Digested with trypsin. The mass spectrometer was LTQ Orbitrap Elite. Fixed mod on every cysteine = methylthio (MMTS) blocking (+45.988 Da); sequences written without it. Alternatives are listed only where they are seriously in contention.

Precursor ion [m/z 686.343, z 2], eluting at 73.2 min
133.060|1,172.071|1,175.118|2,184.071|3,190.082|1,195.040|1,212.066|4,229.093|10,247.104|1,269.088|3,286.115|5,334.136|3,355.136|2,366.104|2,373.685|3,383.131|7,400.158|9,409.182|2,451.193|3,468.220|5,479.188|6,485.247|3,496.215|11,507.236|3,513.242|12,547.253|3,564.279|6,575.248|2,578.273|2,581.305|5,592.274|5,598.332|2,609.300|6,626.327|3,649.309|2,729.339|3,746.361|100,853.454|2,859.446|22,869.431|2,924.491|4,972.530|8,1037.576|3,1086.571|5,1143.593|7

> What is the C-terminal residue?
Arginine, symbol R.

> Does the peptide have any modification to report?
No, nothing to report.

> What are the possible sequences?
NNGNLLPAASNMR
Certainty: high, 99%
Other possibilities: -

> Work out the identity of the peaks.
172.071 int(NG)
175.118 y1
212.066 b2-NH3
229.093 b2
269.088 b3-NH3
286.115 b3
373.685 y7^2
383.131 b4-NH3
400.158 b4
485.247 a5
496.215 b5-NH3
507.236 y4
513.242 b5
578.273 y5
598.332 a6
609.300 b6-NH3
626.327 b6
649.309 y6
729.339 y7-NH3
746.361 y7
859.446 y8
972.530 y9
1086.571 y10
1143.593 y11

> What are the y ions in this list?
y1, y4, y5, y6, y7, y8, y9, y10 and y11.

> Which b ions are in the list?
b2, b3, b4, b5 and b6.

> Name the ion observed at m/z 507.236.
The ion y4 accounts for m/z 507.236: the last 4 residues (SNMR), charge 1+.